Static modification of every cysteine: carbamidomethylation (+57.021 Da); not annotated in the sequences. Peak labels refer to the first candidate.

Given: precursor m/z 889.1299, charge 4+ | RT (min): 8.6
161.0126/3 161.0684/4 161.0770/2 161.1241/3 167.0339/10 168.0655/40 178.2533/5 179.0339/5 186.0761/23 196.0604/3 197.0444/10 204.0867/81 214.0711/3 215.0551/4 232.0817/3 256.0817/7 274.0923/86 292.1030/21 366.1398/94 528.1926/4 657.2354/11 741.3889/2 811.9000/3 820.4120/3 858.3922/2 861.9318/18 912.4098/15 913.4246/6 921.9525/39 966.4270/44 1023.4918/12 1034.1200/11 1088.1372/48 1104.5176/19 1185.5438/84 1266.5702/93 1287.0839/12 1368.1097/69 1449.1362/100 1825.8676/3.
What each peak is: none
Putative peptide: unknown

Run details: Organism: Homo sapiens. Digestion of the proteins employed trypsin. Instrument = Orbitrap Fusion Lumos; fragmentation = HCD.